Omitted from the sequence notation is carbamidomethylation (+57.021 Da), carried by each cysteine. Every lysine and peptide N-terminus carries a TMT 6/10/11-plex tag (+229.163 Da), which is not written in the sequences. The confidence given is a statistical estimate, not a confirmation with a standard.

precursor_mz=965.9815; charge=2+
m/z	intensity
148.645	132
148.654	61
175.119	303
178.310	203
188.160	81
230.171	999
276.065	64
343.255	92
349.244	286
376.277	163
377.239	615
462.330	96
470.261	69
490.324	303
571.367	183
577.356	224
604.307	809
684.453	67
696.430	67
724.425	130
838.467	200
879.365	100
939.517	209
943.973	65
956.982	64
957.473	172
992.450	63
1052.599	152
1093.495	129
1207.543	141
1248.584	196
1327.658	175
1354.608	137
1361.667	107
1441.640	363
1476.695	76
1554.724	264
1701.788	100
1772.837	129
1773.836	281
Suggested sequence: FISFNTICDATQER - secure
PTMs: only the fixed ones | Molecular formula: C81[13C]4H132N21[15N]O27S | Matched intensity: 75% | Termini: one end was not made by the enzyme
Peak assignments:
175.12 y1+
230.17 tag ion
276.07 internal CD
349.24 a1+
377.24 b1+
462.33 a2+
490.32 b2+
577.36 b3+
604.31 y5+
696.43 a4+
724.43 b4+
838.47 b5+
879.37 y7+
939.52 b6+
956.98 parent-H2O++
957.47 parent-NH3++
992.45 y8+
1052.60 b7+
1093.50 y9+
1207.54 y10+
1327.66 b9+
1354.61 y11+
1441.64 y12+
1554.72 y13+

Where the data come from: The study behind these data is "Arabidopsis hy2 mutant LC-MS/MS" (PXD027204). The sample material stems from Arabidopsis thaliana. Recorded for this sample: strain: Col-4; material: seedlings; genotype: wild type; medium: half-strength Murashige and Skoog, 1% sucrose, agar; fraction: 5. The peptides result from digestion with trypsin. Note that the data were acquired on Orbitrap Fusion Lumos with HCD fragmentation.